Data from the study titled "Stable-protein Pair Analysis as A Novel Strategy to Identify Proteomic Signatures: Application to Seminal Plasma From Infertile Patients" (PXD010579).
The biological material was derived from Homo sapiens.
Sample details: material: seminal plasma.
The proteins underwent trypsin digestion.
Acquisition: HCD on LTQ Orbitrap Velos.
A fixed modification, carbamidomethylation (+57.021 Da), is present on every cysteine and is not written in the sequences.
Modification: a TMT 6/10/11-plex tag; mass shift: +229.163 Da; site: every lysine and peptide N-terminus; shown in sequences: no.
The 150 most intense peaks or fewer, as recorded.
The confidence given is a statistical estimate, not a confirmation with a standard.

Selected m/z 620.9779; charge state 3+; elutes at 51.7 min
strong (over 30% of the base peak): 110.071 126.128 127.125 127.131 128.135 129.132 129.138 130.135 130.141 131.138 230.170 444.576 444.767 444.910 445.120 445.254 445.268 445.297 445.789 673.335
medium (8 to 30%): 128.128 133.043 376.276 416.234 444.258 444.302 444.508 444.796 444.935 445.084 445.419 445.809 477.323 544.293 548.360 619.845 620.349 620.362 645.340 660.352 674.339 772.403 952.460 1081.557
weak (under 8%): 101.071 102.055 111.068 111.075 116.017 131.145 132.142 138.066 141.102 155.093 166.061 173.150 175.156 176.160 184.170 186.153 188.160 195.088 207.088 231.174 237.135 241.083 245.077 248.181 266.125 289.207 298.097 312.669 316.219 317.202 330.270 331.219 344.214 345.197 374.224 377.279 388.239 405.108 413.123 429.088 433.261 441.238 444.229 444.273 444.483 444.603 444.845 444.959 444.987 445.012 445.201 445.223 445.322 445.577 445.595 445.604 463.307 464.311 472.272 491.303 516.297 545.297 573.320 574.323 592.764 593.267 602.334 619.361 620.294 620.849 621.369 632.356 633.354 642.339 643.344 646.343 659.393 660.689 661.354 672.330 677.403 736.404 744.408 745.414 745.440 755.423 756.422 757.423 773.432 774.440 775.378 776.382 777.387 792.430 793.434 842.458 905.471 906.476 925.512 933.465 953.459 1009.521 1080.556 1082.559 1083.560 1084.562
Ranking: {"DAQEVHCDEATK": "99%"}
PTMs: only the fixed ones | Share of listed intensity explained: 49% | Bond coverage: 11 of 11 | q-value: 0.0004 | From protein: Biotinidase (BTD, P43251) | Taxon: Homo sapiens
Annotated peaks: 376.276 y1 +K | 477.323 y2 +T | 548.360 y3 +A | 677.403 y4 +E | 792.430 y5 +D | 952.460 y6 +C | 345.197 b1 +D | 416.234 b2 +A | 544.293 b3 +Q | 673.335 b4 +E | 772.403 b5 +V | 592.764 b8++ +HCD | 659.393 y4-H2O | 317.202 a1 | 388.239 a2 | 516.297 a3 | 645.340 a4 | 744.408 a5 | 405.108 int CDE | 413.123 int HCD | 101.071 imm(Q) | 102.055 imm(E) | 110.071 imm(H) | 133.043 imm(C(cam)) | 230.170 intact tag | 126.128 tag reporter | 127.125 tag reporter | 127.131 tag reporter | 128.128 tag reporter | 128.135 tag reporter | 129.132 tag reporter | 129.138 tag reporter | 130.135 tag reporter | 130.141 tag reporter | 131.138 tag reporter | 131.145 tag reporter | 111.075 imm(H) 13C | 132.142 tag reporter 13C | 231.174 intact tag 13C | 377.279 y1 13C | 545.297 b3 13C | 593.267 b8++ 13C | 646.343 a4 13C | 674.339 b4 13C | 745.414 a5 13C | 793.434 y5 13C | 953.459 y6 13C